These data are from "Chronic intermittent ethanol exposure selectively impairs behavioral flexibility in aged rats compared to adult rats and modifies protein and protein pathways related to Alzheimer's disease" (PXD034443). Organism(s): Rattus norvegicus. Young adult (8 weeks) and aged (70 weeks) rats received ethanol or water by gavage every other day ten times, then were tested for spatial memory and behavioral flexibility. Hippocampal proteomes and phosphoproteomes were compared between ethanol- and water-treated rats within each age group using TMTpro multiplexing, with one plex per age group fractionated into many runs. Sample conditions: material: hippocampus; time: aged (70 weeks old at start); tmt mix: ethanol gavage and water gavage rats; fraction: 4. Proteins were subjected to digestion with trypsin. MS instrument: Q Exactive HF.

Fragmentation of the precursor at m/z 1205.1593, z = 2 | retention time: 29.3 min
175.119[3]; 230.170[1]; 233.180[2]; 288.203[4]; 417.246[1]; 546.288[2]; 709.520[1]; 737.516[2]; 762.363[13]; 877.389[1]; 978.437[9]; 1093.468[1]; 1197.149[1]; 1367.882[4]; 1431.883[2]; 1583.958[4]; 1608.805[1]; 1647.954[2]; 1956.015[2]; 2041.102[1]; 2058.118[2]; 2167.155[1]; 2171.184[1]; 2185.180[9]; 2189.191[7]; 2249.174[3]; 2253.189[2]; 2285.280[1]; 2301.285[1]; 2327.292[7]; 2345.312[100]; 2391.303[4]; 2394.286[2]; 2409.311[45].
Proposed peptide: [+304.2071]-K[+304.2071]M[+15.9949]K[+304.2071]DTDSEEEIR
Probability correct: 0.99
Mods: a TMTpro tag on the N-terminus, a TMTpro tag on K1, oxidation on M2 and a TMTpro tag on K3
Molecular formula: C83[13C]21H176N20[15N]6O35S
Precursor error: +0.1 ppm
Backbone bonds with an ion: 9 of 11
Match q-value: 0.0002
Precursor neutral mass: 2408.304 Da
Assignments: y1+ (175.119) | y2+ (288.203) | y3+ (417.246) | y4+ (546.288) | a1+ (709.520) | b1+ (737.516) | y6+ (762.363) | y7+ (877.389) | y8+ (978.437) | y9+ (1093.468) | b4-CH4SO+ (1367.882) | b4+ (1431.883) | b6-CH4SO+ (1583.958) | y11-CH4SO+ (1608.805) | b6+ (1647.954) | b10-CH4SO+ (2058.118) | prec+ (2409.311)